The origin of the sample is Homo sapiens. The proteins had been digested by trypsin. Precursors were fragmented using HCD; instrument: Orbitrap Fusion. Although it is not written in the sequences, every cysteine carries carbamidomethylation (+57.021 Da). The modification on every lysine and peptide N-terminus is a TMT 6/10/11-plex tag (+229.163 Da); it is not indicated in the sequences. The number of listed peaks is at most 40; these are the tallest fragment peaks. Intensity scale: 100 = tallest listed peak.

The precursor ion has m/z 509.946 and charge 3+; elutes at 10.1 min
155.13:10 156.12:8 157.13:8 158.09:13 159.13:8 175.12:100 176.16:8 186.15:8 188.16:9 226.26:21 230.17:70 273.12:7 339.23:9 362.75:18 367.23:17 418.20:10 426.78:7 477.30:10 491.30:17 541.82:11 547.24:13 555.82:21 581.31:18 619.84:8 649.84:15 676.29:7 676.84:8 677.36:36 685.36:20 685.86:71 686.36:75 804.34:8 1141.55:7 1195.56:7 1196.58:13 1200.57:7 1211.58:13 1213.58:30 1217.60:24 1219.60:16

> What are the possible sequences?
HKQEEQDR (confidence 99%)

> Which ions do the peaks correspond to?
- 175.12: y1
- 418.20: y3
- 547.24: y4
- 676.29: y5
- 804.34: y6
- 581.31: y7^2+
- 367.23: b1
- 362.75: b2^2+
- 426.78: b3^2+
- 491.30: b4^2+
- 555.82: b5^2+
- 619.84: b6^2+
- 677.36: b7^2+
- 158.09: y1-NH3
- 273.12: y2-NH3
- 339.23: a1
- 230.17: intact tag

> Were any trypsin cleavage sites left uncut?
1; cleavage was missed after K2.

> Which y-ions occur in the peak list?
y1, y3, y4, y5, y6 and y7.

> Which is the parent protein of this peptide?
E3 ubiquitin-protein ligase RNF168 (RNF168, Q8IYW5), residues 440 to 447.